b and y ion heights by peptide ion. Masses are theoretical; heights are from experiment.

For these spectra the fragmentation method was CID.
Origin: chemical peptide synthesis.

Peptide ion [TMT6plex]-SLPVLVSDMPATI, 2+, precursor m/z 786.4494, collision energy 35
[233.150,1.00] (y2),
[401.239,37.99] (y4),
[430.286,4.00] (b2),
[527.339,2.00] (b3),
[532.280,6.00] (y5),
[626.407,9.00] (b4),
[647.307,4.00] (y6),
[734.339,58.01] (y7),
[739.492,11.00] (b5),
[833.407,5.00] (y8),
[838.560,93.99] (b6),
[925.592,6.00] (b7),
[946.491,6.00] (y9),
[1040.619,11.00] (b8),
[1142.613,4.00] (y11),
[1171.659,100.00] (b9),
[1339.749,3.00] (b11)

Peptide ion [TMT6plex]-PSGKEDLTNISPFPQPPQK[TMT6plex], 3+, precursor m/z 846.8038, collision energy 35
[301.197,6.98] (y3++),
[349.724,55.81] (y4++),
[376.276,13.95] (y1),
[414.255,2.33] (b2),
[422.224,1.16] (b6++),
[462.279,37.21] (y6++),
[471.276,3.49] (b3),
[478.766,3.49] (b7++),
[504.334,5.81] (y2),
[529.290,3.49] (b8++),
[535.813,5.81] (y7++),
[584.340,43.02] (y8++),
[586.311,9.30] (b9++),
[599.371,6.98] (b4),
[601.387,16.28] (y3),
[627.856,17.44] (y9++),
[642.854,26.73] (b10++),
[684.398,4.65] (y10++),
[686.370,38.38] (b11++),
[698.440,98.83] (y4),
[734.896,4.65] (b12++),
[791.943,10.47] (y12++),
[808.430,68.60] (b13++),
[826.498,100.00] (y5),
[856.956,2.33] (b14++),
[905.999,3.49] (y14++),
[920.986,54.64] (b15++),
[923.551,56.98] (y6),
[956.525,3.49] (b7),
[969.512,6.98] (b16++),
[970.520,5.81] (y15++),
[1018.039,1.16] (b17++),
[1034.568,4.65] (y16++),
[1057.573,3.49] (b8),
[1063.078,1.16] (y17++),
[1070.620,5.81] (y7),
[1082.068,10.47] (b18++),
[1106.594,2.33] (y18++),
[1167.672,47.68] (y8),
[1171.616,3.49] (b9),
[1254.704,18.60] (y9),
[1284.700,13.95] (b10),
[1371.732,30.22] (b11),
[1615.853,18.60] (b13),
[1840.964,4.65] (b15)

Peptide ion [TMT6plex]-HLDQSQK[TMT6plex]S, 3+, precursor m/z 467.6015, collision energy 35
[296.187,3.03] (y3++),
[298.174,39.39] (b3++),
[339.703,12.12] (y4++),
[362.203,90.90] (b4++),
[367.229,15.14] (b1),
[403.732,18.18] (y5++),
[405.719,51.52] (b5++),
[461.246,100.00] (y6++),
[463.308,39.39] (y2),
[480.313,9.09] (b2),
[517.788,9.09] (y7++),
[591.366,27.27] (y3),
[595.340,27.27] (b3),
[648.377,9.09] (b7++),
[678.398,27.27] (y4),
[723.399,15.14] (b4),
[806.457,6.06] (y5),
[810.431,3.03] (b5)

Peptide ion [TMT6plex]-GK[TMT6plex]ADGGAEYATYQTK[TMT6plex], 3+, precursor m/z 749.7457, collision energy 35
[287.192,2.00] (b1),
[303.195,1.00] (y3++),
[322.728,2.00] (b2++),
[358.247,3.00] (b3++),
[376.276,26.00] (y1),
[384.726,3.00] (y4++),
[415.760,81.98] (b4++),
[444.271,6.00] (b5++),
[470.769,1.00] (y6++),
[472.782,4.00] (b6++),
[477.323,37.99] (y2),
[508.300,14.00] (b7++),
[552.300,2.00] (y7++),
[572.822,39.99] (b8++),
[605.382,40.99] (y3),
[616.822,4.00] (y8++),
[644.450,6.00] (b2),
[652.340,9.00] (y9++),
[654.353,70.02] (b9++),
[680.851,9.00] (y10++),
[689.872,100.00] (b10++),
[709.362,18.01] (y11++),
[715.487,13.00] (b3),
[740.396,15.00] (b11++),
[766.875,2.00] (y12++),
[768.445,32.01] (y4),
[802.394,3.00] (y13++),
[821.927,11.00] (b12++),
[830.514,14.00] (b4),
[869.493,35.01] (y5),
[885.957,14.00] (b13++),
[887.535,10.00] (b5),
[936.481,16.00] (b14++),
[940.530,20.00] (y6),
[944.557,2.00] (b6),
[981.023,3.00] (y14++),
[1015.594,10.00] (b7),
[1103.593,11.00] (y7),
[1144.636,5.00] (b8),
[1232.636,2.00] (y8),
[1307.700,3.00] (b9),
[1417.716,14.00] (y11)

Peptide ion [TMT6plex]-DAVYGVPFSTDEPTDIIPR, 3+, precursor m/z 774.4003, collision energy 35
[272.172,22.00] (y2),
[345.197,3.00] (b1),
[357.711,1.00] (y6++),
[385.256,24.00] (y3),
[406.237,4.00] (y7++),
[416.234,2.00] (b2),
[470.759,1.00] (y8++),
[498.340,3.00] (y4),
[515.303,7.00] (b3),
[578.796,2.00] (y10++),
[613.367,4.00] (y5),
[622.312,2.00] (y11++),
[678.366,9.00] (b4),
[695.846,1.00] (y12++),
[714.414,4.00] (y6),
[735.387,16.00] (b5),
[744.372,54.98] (y13++),
[793.907,1.00] (y14++),
[811.467,23.00] (y7),
[822.417,2.00] (y15++),
[834.456,100.00] (b6),
[903.949,3.00] (y16++),
[931.509,2.00] (b7),
[940.510,10.00] (y8),
[953.483,1.00] (y17++),
[989.002,3.00] (y18++),
[1055.537,8.00] (y9),
[1078.577,8.00] (b8),
[1156.584,3.00] (y10),
[1165.609,1.00] (b9),
[1243.616,1.00] (y11),
[1381.684,1.00] (b11),
[1390.685,3.00] (y12),
[1487.738,2.00] (y13),
[1510.726,4.00] (b12)

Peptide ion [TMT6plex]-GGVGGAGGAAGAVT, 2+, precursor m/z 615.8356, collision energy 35
[443.282,50.00] (b3),
[557.324,33.34] (b5),
[628.362,16.67] (b6),
[788.390,16.67] (y11),
[813.442,33.34] (b9),
[884.479,50.00] (b10),
[1012.537,100.00] (b12)

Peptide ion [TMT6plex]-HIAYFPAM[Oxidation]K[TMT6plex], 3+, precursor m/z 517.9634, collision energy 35
[262.159,2.00] (y2++),
[297.678,1.00] (y3++),
[346.204,100.00] (y4++),
[357.710,16.00] (b4++),
[376.276,5.00] (y1),
[419.738,20.00] (y5++),
[431.245,20.00] (b5++),
[480.313,10.00] (b2),
[501.270,6.00] (y6++),
[523.311,4.00] (y2),
[551.350,4.00] (b3),
[588.807,5.00] (b8++),
[594.348,6.00] (y3),
[691.401,26.00] (y4),
[714.414,15.00] (b4),
[861.482,37.01] (b5)

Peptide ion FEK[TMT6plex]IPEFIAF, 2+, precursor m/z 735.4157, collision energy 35
[237.123,1.11] (y2),
[277.118,1.11] (b2),
[350.207,2.22] (y3),
[422.760,3.33] (b5++),
[487.281,13.33] (b6++),
[497.276,3.33] (y4),
[560.816,36.67] (b7++),
[597.360,100.00] (y8++),
[617.358,62.21] (b8++),
[626.318,1.11] (y5),
[634.376,13.33] (b3),
[652.876,88.87] (b9++),
[661.882,11.11] (y9++),
[723.371,26.66] (y6),
[747.460,54.44] (b4),
[836.455,4.44] (y7),
[844.513,2.22] (b5),
[973.556,6.67] (b6),
[1120.624,10.00] (b7),
[1193.713,1.11] (y8),
[1233.708,3.33] (b8)

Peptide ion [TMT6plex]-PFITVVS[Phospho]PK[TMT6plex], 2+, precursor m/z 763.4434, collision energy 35
[376.276,27.00] (y1),
[473.328,100.00] (y2),
[474.291,23.00] (b2),
[526.801,3.00] (y7++),
[587.375,15.00] (b3),
[600.336,6.00] (y8++),
[640.327,6.00] (y3),
[688.423,10.00] (b4),
[739.395,15.00] (y4),
[787.492,12.00] (b5),
[838.464,3.00] (y5),
[886.560,11.00] (b6),
[939.511,5.00] (y6),
[1052.595,9.00] (y7),
[1053.558,6.00] (b7),
[1150.611,8.00] (b8),
[1199.664,4.00] (y8)

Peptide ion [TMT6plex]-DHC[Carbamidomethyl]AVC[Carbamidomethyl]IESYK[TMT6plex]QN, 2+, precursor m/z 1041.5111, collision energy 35
[345.197,17.00] (b1),
[482.256,10.00] (b2),
[499.261,1.00] (y6++),
[543.257,1.00] (b7++),
[555.803,1.00] (y7++),
[607.778,1.00] (b8++),
[618.377,6.00] (y3),
[642.287,15.00] (b3),
[651.294,1.00] (b9++),
[685.353,5.00] (y9++),
[713.324,11.00] (b4),
[720.871,1.00] (y10++),
[781.441,12.00] (y4),
[800.887,9.00] (y11++),
[812.392,31.01] (b5),
[868.473,26.00] (y5),
[869.416,31.01] (y12++),
[911.455,34.01] (b11++),
[972.423,16.00] (b6),
[975.484,100.00] (b12++),
[997.515,66.99] (y6),
[1085.507,6.00] (b7),
[1110.599,5.00] (y7),
[1214.550,17.00] (b8),
[1270.630,13.00] (y8),
[1369.698,6.00] (y9),
[1440.735,9.00] (y10),
[1464.645,4.00] (b10),
[1600.766,5.00] (y11),
[1737.825,9.00] (y12)

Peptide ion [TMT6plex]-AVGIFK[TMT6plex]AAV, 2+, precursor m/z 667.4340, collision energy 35
[301.207,23.00] (b1),
[400.276,17.00] (b2),
[457.297,12.00] (b3),
[537.857,27.00] (b6++),
[570.381,15.00] (b4),
[573.376,56.98] (b7++),
[608.895,100.00] (b8++),
[617.418,40.99] (y4),
[717.450,7.00] (b5),
[764.487,18.99] (y5),
[877.571,6.00] (y6),
[934.592,31.01] (y7),
[1033.661,16.00] (y8)

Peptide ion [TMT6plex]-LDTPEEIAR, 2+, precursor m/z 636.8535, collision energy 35
[246.156,1.00] (y2),
[343.254,12.00] (b1),
[359.240,20.00] (y3),
[458.281,100.00] (b2),
[488.283,32.01] (y4),
[559.329,23.00] (b3),
[617.325,2.00] (y5),
[714.378,21.00] (y6),
[785.424,31.01] (b5),
[815.426,98.00] (y7),
[914.467,49.00] (b6),
[930.453,24.00] (y8),
[1027.551,17.00] (b7),
[1098.588,21.00] (b8)